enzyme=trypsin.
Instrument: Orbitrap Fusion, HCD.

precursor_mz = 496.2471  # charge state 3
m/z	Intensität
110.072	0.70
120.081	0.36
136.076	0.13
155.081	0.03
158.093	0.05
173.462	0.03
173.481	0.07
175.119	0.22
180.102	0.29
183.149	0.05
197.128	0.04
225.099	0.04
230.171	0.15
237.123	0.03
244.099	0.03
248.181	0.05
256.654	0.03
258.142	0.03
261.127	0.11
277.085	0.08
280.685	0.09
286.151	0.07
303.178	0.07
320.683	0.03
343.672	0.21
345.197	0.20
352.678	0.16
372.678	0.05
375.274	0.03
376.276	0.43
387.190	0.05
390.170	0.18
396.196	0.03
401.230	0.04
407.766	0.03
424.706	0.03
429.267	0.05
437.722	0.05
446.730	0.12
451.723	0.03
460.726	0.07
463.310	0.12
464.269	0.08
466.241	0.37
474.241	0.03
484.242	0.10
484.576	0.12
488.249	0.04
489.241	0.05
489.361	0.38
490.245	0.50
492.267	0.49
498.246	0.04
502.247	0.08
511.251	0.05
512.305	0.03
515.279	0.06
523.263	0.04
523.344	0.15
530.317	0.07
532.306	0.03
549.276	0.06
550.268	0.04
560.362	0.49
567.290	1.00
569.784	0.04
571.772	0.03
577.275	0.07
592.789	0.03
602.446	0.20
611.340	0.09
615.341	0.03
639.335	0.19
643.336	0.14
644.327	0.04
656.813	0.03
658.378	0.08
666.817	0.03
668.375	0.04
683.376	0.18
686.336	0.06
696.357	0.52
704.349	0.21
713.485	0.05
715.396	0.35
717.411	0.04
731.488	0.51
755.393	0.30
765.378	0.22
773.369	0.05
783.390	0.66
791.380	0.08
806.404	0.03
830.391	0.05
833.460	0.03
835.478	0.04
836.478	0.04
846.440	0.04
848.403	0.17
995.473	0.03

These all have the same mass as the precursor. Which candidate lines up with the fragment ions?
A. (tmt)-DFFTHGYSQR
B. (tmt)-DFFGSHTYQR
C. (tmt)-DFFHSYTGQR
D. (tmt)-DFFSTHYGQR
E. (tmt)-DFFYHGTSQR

B: (tmt)-DFFGSHTYQR. Count the b and y ions that match: 13 for A, 21 for B, 12 for C, 13 for D and 13 for E.

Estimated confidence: secure, 99%
Assignments: 110.072: Imm-H | 120.081: Imm-F | 136.076: Imm-Y | 158.093: y1-NH3 | 175.119: y1 | 225.099: int. SH | 230.171: cleaved tag | 286.151: y2-NH3 | 303.178: y2 | 343.672: y5-H2O++ | 345.197: b1 | 352.678: y5++ | 387.190: y6-H2O++ | 396.196: y6++ | 424.706: y7++ | 451.723: b6-H2O++ | 460.726: b6++ | 464.269: a2 | 466.241: y3 | 490.245: precursor-H2O+++ | 492.267: b2 | 502.247: b7-H2O++ | 511.251: b7++ | 549.276: y4-H2O | 550.268: y4-NH3 | 567.290: y4 | 571.772: y9++ | 592.789: b8++ | 611.340: a3 | 639.335: b3 | 656.813: b9++ | 686.336: y5-H2O | 696.357: b4 | 704.349: y5 | 755.393: a5 | 765.378: b5-H2O | 773.369: y6-H2O | 783.390: b5 | 791.380: y6 | 830.391: y7-H2O | 848.403: y7 | 995.473: y8